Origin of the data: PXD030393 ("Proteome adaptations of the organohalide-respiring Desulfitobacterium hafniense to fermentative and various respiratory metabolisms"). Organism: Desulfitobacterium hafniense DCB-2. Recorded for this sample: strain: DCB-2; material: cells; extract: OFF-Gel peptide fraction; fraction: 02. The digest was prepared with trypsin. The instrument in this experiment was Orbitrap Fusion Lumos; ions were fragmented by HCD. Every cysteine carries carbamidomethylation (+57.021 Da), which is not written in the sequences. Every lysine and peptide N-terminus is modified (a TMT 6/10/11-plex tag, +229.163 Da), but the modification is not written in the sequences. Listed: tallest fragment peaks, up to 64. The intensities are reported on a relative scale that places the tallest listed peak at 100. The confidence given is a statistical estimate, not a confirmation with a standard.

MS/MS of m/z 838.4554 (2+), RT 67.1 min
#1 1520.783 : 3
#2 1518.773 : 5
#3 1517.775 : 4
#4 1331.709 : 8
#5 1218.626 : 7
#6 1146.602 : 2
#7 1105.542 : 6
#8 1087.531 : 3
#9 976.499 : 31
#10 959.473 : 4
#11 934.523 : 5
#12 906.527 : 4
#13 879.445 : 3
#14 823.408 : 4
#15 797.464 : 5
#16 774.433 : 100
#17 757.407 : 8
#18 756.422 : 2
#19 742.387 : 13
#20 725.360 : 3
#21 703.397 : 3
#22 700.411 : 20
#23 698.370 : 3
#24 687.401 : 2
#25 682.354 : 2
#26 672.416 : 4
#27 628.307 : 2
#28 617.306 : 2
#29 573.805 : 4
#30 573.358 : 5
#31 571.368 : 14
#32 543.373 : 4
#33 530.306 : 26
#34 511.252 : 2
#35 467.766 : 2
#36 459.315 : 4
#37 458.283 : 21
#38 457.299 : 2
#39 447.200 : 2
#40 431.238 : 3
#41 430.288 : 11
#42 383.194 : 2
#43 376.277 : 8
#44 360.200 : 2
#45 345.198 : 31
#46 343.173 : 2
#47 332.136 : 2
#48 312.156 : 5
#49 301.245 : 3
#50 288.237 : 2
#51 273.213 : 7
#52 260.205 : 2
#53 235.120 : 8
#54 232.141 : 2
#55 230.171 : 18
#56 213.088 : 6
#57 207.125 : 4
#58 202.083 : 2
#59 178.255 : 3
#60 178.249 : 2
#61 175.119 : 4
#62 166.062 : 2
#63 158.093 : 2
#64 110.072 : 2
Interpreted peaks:
- b1, 345.20
- y9, 976.50
- y5, 530.31
- b2, 458.28
- b4, 700.41
- whole tag, 230.17
- b3, 571.37
- y7, 742.39
- a2, 430.29
- internal PH, 235.12
- y12, 1331.71
- y11, 1218.63
- internal PD, 213.09
- y10, 1105.54
- b6, 934.52
- internal PDV, 312.16
- b5, 797.46
- a4, 672.42
- b8^2, 573.81
- y1, 175.12
- y9-NH3, 959.47
- a3, 543.37
- a6, 906.53
- internal PH-CO, 207.13
- y7-NH3, 725.36
- y4, 431.24
- y8, 879.45
- y10-H2O, 1087.53
- internal PHPD, 447.20
- immonium H, 110.07
- y2, 232.14
- internal PDVA, 383.19
- y1-NH3, 158.09
- y3-NH3, 343.17
- internal PDVAQ, 511.25
- y3, 360.20
- b8, 1146.60
- b6^2, 467.77
- y6-NH3, 628.31
- internal PHPDVA, 617.31
Hits:
1) DIIEPHPDVAQGR [0.99]
Error: +4.2 ppm
Share of listed intensity explained: 62%
Cleavages seen: 11 of 12
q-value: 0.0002
Taxon: Desulfitobacterium hafniense
Observed mass: 1674.896 Da